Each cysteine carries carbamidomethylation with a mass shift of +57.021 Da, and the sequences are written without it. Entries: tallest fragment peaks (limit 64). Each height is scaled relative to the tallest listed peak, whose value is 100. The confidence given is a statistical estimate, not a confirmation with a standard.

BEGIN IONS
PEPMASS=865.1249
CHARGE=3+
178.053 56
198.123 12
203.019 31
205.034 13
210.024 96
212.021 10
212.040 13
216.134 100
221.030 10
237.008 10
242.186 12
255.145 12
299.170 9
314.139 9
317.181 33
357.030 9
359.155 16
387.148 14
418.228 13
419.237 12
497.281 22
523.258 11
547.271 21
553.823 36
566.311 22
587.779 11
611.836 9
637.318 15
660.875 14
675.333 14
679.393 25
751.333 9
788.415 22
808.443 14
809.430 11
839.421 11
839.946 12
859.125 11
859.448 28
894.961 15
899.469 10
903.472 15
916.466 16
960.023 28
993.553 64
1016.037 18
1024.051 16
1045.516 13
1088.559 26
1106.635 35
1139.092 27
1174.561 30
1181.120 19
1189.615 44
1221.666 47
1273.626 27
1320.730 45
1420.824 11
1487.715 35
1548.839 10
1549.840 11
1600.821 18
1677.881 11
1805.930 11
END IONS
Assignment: SKTTEQLQEEVVDLKGELFMLR [confident, 99%]
PTMs: none
Molecular formula: C113H189N29O38S
Precursor mass error: +2.3 ppm
Matched intensity: 73%
Cleavages seen: 17 of 21
Precursor neutral mass: 2592.353 Da
Residues whose order the peaks leave open: S1-K2, K15-G16, M20-R22
Matched peaks: 419.237 (y3), 566.311 (y4), 679.393 (y5), 808.443 (y6), 993.553 (y8), 497.281 (y8²⁺), 1106.635 (y9), 553.823 (y9²⁺), 1221.666 (y10), 1320.730 (y11), 660.875 (y11²⁺), 1548.839 (y13), 1677.881 (y14), 1805.930 (y15), 903.472 (y15²⁺), 960.023 (y16²⁺), 1024.051 (y17²⁺), 1088.559 (y18²⁺), 1139.092 (y19²⁺), 1189.615 (y20²⁺), 216.134 (b2), 317.181 (b3), 418.228 (b4), 547.271 (b5), 675.333 (b6), 788.415 (b7), 916.466 (b8), 1045.516 (b9), 523.258 (b9²⁺), 1174.561 (b10), 587.779 (b10²⁺), 1273.626 (b11), 637.318 (b11²⁺), 1487.715 (b13), 1600.821 (b14), 894.961 (y15-NH3²⁺), 198.123 (b2-H2O), 299.170 (b3-H2O), 859.125 (precursor-H2O³⁺), 859.448 (precursor-NH3³⁺), 242.186 (internal-LK), 359.155 (internal-TEQ), 387.148 (internal-QEE), 1549.840 (y13+i)

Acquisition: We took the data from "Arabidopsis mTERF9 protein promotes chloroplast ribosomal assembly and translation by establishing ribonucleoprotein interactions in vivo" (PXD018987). organism=Arabidopsis thaliana. Digestion of the proteins employed trypsin. The instrument used was Q Exactive.